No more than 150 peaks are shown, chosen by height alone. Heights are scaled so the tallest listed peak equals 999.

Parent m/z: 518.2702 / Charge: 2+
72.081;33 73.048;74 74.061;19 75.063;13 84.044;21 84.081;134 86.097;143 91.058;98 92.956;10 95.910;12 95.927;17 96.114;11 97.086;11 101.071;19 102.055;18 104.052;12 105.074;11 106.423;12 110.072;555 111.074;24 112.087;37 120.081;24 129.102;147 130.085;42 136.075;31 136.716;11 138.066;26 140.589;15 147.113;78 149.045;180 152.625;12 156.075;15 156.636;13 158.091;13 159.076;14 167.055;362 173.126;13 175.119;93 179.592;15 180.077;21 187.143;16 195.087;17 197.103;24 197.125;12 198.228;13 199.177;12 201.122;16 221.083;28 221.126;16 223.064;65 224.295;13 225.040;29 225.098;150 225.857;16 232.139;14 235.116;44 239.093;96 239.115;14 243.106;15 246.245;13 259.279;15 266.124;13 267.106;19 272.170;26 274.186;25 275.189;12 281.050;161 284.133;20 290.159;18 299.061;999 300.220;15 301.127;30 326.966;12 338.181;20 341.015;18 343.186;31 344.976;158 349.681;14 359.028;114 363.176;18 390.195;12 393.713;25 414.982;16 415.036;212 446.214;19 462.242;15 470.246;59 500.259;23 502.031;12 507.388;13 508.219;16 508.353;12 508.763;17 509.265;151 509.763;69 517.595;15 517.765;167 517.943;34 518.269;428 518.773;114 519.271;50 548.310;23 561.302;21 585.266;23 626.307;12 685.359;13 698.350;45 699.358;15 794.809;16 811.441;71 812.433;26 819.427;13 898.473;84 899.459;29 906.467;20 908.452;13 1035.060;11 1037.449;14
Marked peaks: 74.061 [imm(T)] | 86.097 [imm(L/I)] | 110.072 [imm(H)] | 111.074 [imm(H) M+1] | 112.087 [imm(R-17)] | 158.091 [y1-17] | 175.119 [y1] | 197.103 [a2] | 225.098 [b2] | 232.139 [y2] | 284.133 [y5-18^2] | 338.181 [b3] | 349.681 [y6^2] | 470.246 [y4] | 509.265 [prec-18^2] | 509.763 [prec-18^2 M+1] | 518.269 [prec^2] | 518.773 [prec^2 M+1] | 519.271 [prec^2 M+2] | 585.266 [y5] | 698.350 [y6] | 699.358 [y6 M+1] | 811.441 [y7] | 898.473 [y8]
Potential peptides: {"HSILDTHGR": "99%"}
Modified residues: none
Formula: C43H70N16O14
Calculated mass: 1034.5257 Da
Explained intensity: 33%
Cleavages seen: 7 of 8
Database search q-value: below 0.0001
Source protein: Arpin (ARPIN, Q7Z6K5)
Protein positions: 47-55
Organism: Homo sapiens
Precursor neutral mass: 1034.526 Da
Order not shown by the fragments: T6-H7

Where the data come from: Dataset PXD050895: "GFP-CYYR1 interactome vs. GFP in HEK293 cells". The sample was prepared from Homo sapiens. The study asks which proteins interact with the previously uncharacterised protein CYYR1. HEK293 cells were transfected with GFP-CYYR1 or GFP alone, and lysates were purified on GFP-Trap resin and compared by label-free quantitative proteomics, with five biological replicates per condition. The sample: strain: HEK293; material: cell lysate; extract: GFP-Trap affinity pull-down. Protease for the digest: trypsin. Instrument used: Q Exactive HF-X. Fragmentation used: HCD.